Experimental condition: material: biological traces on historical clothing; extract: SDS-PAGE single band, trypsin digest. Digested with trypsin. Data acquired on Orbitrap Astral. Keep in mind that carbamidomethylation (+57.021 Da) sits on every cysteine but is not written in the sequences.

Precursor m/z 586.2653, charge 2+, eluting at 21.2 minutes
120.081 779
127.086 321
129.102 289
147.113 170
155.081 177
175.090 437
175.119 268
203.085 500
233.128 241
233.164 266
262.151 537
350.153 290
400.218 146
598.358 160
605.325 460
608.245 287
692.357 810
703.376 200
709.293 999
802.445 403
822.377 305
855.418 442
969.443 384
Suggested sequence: AMFITCADSR
Confidence: firm, 99%
Chemical formula: C48H78N14O16S2; Precursor error: -0.1 ppm; Explained intensity: 54%; Residues whose order the peaks leave open: A1-M2, C6-D8
Annotation: {"imm. F": 120.081, "a2": 175.090, "y1": 175.119, "b2": 203.085, "y2": 262.151, "b3": 350.153, "y5": 608.245, "y6": 709.293, "y7": 822.377, "y8": 969.443}
Likely also present: VGDKVVFGPYSGSNTVK/3 at m/z 585.31, with y1 147.113, b4 400.218, b6 598.358, y6 605.325, y7 692.357, b8 802.445, y8 855.418